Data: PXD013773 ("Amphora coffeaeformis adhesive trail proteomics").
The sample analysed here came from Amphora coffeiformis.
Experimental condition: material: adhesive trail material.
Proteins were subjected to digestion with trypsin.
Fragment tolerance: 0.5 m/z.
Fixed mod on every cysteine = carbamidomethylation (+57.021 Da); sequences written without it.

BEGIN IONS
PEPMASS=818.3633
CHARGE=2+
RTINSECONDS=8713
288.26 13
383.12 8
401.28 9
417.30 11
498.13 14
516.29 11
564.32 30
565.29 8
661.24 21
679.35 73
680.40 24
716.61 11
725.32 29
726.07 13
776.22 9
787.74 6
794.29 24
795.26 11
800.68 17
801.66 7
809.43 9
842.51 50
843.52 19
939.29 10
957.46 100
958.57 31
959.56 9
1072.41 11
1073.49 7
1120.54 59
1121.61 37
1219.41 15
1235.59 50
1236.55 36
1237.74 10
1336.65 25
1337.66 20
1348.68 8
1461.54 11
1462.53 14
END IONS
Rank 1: ADLTDYDYDFEIR, probability 0.99
Chemical formula: C73H102N16O27
Mass error: +1.2 ppm
Bond coverage: 10 of 12
Precursor neutral mass: 1634.712 Da
Order taken from the database: A1-D2, Y8-D9
Fragment matches:
288.26	y2
383.12	b4-H2O
401.28	b4
417.30	y3
498.13	b5-H2O
516.29	b5
564.32	y4
565.29	y4+i
661.24	b6-H2O
679.35	y5 or b6
716.61	y11-H2O^2
725.32	y11^2
794.29	b7
795.26	b7+i
809.43	prec-H2O^2
842.51	y6
843.52	y6+i
957.46	y7
958.57	y7+i
1072.41	b9
1073.49	b9+i
1120.54	y8
1121.61	y8+i
1219.41	b10
1235.59	y9
1236.55	y9+i
1336.65	y10
1337.66	y10+i
1348.68	b11
1461.54	b12